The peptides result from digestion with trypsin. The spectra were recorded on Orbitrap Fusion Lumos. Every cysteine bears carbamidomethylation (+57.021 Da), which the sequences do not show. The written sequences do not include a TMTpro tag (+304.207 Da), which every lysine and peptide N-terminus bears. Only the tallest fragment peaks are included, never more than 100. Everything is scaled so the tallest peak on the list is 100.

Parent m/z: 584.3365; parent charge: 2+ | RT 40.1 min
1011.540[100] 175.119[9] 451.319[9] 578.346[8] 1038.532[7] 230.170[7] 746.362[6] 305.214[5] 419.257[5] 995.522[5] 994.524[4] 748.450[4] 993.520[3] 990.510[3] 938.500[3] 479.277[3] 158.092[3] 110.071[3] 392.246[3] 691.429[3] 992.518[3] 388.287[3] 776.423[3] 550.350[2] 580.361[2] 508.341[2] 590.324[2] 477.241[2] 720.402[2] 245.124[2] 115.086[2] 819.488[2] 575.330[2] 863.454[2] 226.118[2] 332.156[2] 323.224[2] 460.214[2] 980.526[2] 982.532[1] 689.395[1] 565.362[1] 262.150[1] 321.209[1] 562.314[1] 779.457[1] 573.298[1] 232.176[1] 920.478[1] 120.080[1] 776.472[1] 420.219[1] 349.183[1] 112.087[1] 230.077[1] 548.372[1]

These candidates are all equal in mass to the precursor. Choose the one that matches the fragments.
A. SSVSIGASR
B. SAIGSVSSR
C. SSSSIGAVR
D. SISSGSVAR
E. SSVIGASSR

Option E. For the b and y ions, the match counts are 8 for A, 6 for B, 5 for C, 3 for D and 14 for E.

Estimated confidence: confident
Peaks accounted for:
112.087  immonium R-17
158.092  y1-17
175.119  y1
245.124  y2-17
262.150  y2
305.214  tag ion
332.156  y3-17
349.183  y3
392.246  b1
420.219  y4
460.214  y5-17
477.241  y5
479.277  b2
550.350  a3
573.298  y6-17
575.330  precursor-18^2
578.346  b3
590.324  y6
689.395  y7
691.429  b4
748.450  b5
776.423  y8
819.488  b6